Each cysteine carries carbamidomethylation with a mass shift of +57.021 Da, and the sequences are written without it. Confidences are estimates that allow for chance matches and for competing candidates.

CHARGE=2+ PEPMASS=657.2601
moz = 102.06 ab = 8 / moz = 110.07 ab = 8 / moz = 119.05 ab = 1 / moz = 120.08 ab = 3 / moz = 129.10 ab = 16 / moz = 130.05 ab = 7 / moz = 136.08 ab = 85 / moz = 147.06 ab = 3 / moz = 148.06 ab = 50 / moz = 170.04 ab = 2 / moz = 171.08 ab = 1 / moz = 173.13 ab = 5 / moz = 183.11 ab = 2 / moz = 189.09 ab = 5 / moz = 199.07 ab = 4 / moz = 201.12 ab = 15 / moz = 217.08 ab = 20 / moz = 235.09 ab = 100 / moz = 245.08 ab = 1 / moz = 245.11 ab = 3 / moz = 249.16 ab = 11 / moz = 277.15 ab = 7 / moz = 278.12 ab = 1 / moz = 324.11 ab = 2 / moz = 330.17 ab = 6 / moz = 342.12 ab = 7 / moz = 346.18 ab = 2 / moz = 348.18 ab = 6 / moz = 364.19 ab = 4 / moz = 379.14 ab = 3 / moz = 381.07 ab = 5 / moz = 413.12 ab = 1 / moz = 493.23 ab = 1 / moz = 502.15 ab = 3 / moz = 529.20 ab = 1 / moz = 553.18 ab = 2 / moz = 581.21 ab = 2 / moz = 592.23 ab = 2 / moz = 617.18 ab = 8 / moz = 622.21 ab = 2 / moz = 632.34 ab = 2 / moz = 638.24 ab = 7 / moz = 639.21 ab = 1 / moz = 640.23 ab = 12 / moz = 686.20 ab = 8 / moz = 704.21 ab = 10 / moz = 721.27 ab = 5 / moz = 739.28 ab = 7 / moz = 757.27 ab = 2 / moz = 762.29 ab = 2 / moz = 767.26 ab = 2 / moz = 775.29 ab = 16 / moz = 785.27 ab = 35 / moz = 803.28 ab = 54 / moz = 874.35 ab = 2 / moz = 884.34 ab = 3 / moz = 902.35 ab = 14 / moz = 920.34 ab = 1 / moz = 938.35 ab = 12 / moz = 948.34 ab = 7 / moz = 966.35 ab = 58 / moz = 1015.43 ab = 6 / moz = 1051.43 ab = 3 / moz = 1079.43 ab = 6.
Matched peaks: 102.06 = E immonium, 110.07 = H immonium, 130.05 = y1-H2O+, 136.08 = Y immonium, 148.06 = y1+, 173.13 = int LS-CO, 183.11 = int LS-H2O, 201.12 = int LS, 217.08 = y2-H2O+, 235.09 = y2+, 249.16 = int YL-CO, 277.15 = int YL, 278.12 = b3-CH4SO+, 324.11 = b3-H2O+, 330.17 = y3-H2O+, 342.12 = b3+, 346.18 = int YLS-H2O, 348.18 = y3+, 364.19 = int YLS, 413.12 = int HCD, 493.23 = y4-H2O+, 502.15 = b4+, 553.18 = b5-CH4SO+, 617.18 = b5+, 686.20 = b6-H2O+, 704.21 = b6+, 739.28 = b7-CH4SO+, 775.29 = a7+, 785.27 = b7-H2O+, 803.28 = b7+, 902.35 = b8-CH4SO+, 938.35 = a8+, 948.34 = b8-H2O+, 966.35 = b8+, 1015.43 = b9-CH4SO+, 1051.43 = a9+, 1079.43 = b9+
Top hit: M[+15.9949]GHCDSVYLSE, probability 0.99
Modified residues: oxidation on M1
Chemical formula: C53H80N14O21S2
Mass error: -0.6 ppm
Matched intensity: 86%
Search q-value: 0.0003
Source protein: T-complex protein 1 subunit theta (CCT8, P50990)
Measured neutral mass: 1312.506 Da
Stretches of unproven order: M1-H3

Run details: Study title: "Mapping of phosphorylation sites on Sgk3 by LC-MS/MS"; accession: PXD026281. The specimen is from Homo sapiens. The sample: strain: HEK 293T cells (expression host); material: purified recombinant Sgk3 protein; extract: GluC digest. Enzyme: Glu-C. The mass spectrometer used for acquisition was Q Exactive. Fragments with a clear isotope pattern were recalculated as singly charged ions.